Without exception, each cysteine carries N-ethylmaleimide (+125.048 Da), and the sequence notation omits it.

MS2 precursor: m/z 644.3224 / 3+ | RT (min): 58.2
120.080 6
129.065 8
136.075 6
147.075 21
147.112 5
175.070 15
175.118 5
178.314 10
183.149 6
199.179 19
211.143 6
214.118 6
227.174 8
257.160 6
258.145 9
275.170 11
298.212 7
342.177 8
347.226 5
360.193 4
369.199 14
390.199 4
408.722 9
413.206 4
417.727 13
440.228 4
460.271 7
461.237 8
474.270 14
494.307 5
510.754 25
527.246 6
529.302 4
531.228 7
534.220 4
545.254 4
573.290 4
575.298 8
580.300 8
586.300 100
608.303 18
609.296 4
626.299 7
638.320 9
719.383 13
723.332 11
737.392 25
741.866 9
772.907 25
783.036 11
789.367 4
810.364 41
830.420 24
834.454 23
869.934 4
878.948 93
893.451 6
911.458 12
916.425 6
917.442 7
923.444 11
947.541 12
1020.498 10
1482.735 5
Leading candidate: SSPDARPLSPLSDFADQK
Match confidence: very strong
Error: +1.1 ppm; Measured neutral mass: 1929.945 Da; Specificity: one end was not made by the enzyme
Interpreted peaks:
120.080 immonium F
147.075 a2
147.112 y1
175.070 b2
183.149 int(PL-CO)
211.143 int(PL)
257.160 y2-H2O
258.145 y2-NH3
275.170 y2
390.199 y3
413.206 int(PLSD)
440.228 int(PDAR)
461.237 y4
510.754 y9^2
586.300 y16^3
608.303 y5
638.320 prec-H2O^3
723.332 y6
737.392 y13^2
772.907 y14^2
810.364 y7
830.420 y15^2
869.934 y16-H2O^2
878.948 y16^2
893.451 b9-H2O
911.458 b9
923.444 y8
1020.498 y9

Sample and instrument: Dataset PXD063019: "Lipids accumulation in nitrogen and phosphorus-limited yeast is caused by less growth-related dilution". Species listed for the study: Yarrowia lipolytica and Rhodotorula toruloides. Recorded for this sample: strain: IFO0880; material: cells; method: label-free data-dependent acquisition, Orbitrap Fusion Lumos. Proteins were cut into peptides with trypsin. Fragmentation technique: HCD.